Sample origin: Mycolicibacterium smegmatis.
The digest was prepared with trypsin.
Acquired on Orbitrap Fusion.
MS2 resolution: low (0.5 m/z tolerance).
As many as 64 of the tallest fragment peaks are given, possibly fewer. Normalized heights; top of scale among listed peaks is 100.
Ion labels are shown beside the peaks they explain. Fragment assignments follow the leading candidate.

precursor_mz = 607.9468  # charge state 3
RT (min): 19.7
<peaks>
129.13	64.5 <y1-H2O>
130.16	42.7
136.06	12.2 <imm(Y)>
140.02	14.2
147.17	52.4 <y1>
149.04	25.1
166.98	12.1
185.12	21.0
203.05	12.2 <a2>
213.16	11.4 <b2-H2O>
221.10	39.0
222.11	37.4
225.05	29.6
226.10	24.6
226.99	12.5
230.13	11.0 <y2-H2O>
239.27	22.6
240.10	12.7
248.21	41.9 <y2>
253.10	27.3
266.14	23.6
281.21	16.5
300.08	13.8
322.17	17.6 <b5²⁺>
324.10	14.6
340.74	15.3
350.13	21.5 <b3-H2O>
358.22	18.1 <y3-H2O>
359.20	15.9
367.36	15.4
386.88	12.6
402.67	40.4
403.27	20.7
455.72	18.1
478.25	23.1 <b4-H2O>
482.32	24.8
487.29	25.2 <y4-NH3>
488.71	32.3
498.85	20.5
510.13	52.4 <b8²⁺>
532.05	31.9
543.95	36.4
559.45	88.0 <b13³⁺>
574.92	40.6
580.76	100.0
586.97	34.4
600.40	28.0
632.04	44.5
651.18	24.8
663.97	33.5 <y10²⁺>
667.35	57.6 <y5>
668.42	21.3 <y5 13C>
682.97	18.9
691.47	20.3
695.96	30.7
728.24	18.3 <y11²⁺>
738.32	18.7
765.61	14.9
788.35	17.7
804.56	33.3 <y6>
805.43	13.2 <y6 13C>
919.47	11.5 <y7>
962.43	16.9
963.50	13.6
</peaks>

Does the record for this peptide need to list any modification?
Yes. Modification(s): oxidation on M5 and oxidation on M6.

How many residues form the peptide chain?
It contains 14 residues.

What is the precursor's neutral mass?
1820.819 Da, where the mass equals 3 times (m/z − 1.00728).

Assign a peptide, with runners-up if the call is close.
ETHKM(ox)M(ox)LDHYQQTK
Assignment confidence: 99%

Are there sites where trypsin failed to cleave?
1 missed, following K4.

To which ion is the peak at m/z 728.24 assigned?
It is y11²⁺ at m/z 728.24: the last 11 residues (KMMLDHYQQTK), charge 2+.